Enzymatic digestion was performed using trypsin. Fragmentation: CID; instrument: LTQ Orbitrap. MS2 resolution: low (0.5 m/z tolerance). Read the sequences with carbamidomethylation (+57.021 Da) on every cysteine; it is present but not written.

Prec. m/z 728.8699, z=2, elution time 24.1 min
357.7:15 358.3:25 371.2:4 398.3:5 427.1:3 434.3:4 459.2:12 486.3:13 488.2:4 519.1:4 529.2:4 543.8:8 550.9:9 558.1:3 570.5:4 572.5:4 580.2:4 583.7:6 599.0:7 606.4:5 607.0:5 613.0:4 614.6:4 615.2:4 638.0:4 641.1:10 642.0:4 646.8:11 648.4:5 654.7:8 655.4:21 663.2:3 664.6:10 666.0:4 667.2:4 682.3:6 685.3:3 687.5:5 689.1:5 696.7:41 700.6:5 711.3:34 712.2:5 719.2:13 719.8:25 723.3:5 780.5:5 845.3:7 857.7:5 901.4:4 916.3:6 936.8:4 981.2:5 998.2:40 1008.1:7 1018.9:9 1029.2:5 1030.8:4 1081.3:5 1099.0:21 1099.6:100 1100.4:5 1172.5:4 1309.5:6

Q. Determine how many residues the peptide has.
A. 13 residues.

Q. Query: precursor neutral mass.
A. A neutral mass of 1455.725 Da follows from (m/z − 1.00728) × 2.

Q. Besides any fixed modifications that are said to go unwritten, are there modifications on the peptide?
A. No.

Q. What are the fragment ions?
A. y(3) 358.3 | b(3) 371.2 | y(4) 459.2 | b(4) 486.3 | y(5) 558.1 | y(6)-NH3 or b(12)^2 655.4 | b(6)-NH3 or y(7)-H2O 711.3 | prec-H2O^2 719.8 | b(9) 998.2 | b(10) 1099.6 | b(10) 13C 1100.4 | b(12) 1309.5

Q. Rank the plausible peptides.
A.
#1 VDRDLEGNVTPIE - 0.99

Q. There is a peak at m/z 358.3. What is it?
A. m/z 358.3 corresponds to y(3), i.e. the last 3 residues (PIE), charge 1+.